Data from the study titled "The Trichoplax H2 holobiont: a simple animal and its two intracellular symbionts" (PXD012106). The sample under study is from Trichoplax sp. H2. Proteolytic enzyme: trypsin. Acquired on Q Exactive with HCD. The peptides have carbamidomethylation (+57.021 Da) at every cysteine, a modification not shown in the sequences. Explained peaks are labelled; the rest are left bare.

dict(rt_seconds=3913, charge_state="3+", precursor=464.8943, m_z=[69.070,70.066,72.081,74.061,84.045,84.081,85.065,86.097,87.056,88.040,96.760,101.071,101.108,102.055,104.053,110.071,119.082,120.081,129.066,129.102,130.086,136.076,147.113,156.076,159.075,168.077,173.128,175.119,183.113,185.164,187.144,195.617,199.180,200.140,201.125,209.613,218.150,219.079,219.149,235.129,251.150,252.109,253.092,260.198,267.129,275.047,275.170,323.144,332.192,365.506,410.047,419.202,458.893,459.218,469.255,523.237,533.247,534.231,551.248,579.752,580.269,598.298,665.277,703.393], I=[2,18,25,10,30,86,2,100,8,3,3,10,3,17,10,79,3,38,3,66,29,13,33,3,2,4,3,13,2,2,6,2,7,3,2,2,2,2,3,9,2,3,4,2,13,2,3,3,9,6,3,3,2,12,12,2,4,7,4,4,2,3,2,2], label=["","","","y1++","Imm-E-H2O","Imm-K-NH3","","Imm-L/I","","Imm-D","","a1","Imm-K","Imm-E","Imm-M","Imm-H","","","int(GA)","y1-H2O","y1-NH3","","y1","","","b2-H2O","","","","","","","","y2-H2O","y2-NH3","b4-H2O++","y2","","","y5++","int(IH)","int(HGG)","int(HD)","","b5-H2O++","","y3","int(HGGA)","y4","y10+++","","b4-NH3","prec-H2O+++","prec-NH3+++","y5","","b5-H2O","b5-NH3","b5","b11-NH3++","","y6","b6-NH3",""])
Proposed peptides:
1) QGIHDMLEHGGAK (confidence 99%)
PTMs: none
Elemental formula: C58H93N19O19S
Precursor mass error: -0.4 ppm
Explained intensity: 78%
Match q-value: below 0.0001
Precursor neutral mass: 1391.661 Da